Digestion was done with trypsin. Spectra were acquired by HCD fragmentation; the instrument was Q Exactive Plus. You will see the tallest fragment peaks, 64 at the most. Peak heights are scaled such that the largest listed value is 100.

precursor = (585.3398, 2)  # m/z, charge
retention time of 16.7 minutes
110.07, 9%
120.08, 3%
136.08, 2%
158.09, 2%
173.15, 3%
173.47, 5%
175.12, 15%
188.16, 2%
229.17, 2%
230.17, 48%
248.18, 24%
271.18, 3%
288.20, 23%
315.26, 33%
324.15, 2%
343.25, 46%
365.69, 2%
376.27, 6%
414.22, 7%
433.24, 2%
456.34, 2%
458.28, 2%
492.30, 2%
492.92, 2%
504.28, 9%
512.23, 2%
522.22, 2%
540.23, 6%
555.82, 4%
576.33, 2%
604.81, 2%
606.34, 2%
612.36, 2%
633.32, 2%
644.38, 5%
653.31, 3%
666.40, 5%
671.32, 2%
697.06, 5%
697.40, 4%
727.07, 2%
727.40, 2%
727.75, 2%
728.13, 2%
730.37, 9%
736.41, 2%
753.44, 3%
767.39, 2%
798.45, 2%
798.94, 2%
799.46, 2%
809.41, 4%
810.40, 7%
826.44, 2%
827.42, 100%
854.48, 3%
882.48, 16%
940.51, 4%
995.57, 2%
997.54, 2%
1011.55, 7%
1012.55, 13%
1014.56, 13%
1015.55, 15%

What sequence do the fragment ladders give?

Precursor (2+) at m/z 585.3398: neutral mass 1168.665 Da.

Stepping through the y ions from the C-terminus, beginning from water plus a proton (19.018):
y1 175.12: +156.10 = R
y2 288.20: +113.08 = L/I
y4 504.28: +216.08 = tentatively D + T, or E + S, order unknown
y5 633.32: +129.04 = E
y6 730.37: +97.05 = P
y7 827.42: +97.05 = P
The whole peptide (MH+) lies 342.25 above the last y ion, matching L/I with the terminal +229.16

b ladder, starting at 1.007 for a proton, read from the N-terminus:
b1 343.25: +342.24 = L/I with the terminal +229.16
b ion 666.40: +323.15 = tentatively H + W, order unknown
b ion 753.44: +87.04 = S
b ion 882.48: +129.04 = E
b ion 995.57: +113.09 = L/I
Spacing between the final b ion and MH+ minus water: 156.09 = R

Assigned peptide [+229.1629]-IPPESEIR, theoretical mass 1168.665 Da. The mass differences alone cannot distinguish L from I.

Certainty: very high
Matched peaks: y1-NH3 (158.09), y1 (175.12), cleaved tag (230.17), y2-NH3 (271.18), y2 (288.20), a1 (315.26), int PPE (324.15), b1 (343.25), y6²⁺ (365.69), y7²⁺ (414.22), y4 (504.28), int PPESE (540.23), prec-H2O²⁺ (576.33), y5 (633.32), int PPESEI (653.31), b4 (666.40), y6 (730.37), b5 (753.44), y7-H2O (809.41), y7-NH3 (810.40), y7 (827.42), a6 (854.48), b6 (882.48), b7 (995.57)